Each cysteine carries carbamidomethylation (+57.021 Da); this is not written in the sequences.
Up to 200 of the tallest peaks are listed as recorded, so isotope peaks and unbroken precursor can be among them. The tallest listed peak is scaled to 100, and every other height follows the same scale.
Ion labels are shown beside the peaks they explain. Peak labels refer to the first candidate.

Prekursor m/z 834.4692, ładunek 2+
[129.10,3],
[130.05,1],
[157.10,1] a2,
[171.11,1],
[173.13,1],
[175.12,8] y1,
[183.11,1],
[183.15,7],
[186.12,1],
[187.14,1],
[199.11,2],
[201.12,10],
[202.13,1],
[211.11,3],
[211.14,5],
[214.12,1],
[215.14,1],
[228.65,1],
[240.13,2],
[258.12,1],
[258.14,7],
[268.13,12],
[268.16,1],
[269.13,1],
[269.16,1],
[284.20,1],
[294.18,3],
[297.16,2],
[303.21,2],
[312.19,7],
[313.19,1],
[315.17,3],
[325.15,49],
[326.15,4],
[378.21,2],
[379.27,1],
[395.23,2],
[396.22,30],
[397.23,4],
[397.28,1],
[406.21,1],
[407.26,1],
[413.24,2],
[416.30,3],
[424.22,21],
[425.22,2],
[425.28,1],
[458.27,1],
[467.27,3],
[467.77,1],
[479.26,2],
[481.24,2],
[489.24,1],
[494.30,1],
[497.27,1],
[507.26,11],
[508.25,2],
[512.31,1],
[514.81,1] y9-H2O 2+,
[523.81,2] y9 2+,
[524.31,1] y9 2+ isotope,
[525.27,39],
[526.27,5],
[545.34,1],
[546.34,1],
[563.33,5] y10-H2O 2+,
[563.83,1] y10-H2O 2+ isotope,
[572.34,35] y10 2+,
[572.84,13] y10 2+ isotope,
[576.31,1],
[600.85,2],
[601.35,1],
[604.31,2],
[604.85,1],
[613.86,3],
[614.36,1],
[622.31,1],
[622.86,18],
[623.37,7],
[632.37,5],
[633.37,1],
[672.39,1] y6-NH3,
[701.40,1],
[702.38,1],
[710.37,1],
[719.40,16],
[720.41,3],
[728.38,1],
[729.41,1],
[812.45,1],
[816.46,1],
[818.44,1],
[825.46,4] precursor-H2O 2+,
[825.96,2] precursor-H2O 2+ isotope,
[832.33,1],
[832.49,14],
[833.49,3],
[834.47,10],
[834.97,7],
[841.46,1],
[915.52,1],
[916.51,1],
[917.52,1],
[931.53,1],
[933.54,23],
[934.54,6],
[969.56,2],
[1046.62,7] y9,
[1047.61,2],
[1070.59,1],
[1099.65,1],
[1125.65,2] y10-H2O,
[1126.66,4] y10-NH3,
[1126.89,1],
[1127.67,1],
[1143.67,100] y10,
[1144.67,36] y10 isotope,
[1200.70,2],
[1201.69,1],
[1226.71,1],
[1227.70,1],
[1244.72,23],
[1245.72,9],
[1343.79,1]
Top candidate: SPSRPPQTKLSTGRR
Est. probability: 55%

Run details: The sample analysed here came from Caulobacter vibrioides. Conditions of this sample: strain: NA1000 derivative; material: cells; extract: anti-FLAG co-immunoprecipitation after formaldehyde crosslinking. The protease used was trypsin. Mass spectrometer: Q Exactive Plus. Fragmentation method: HCD.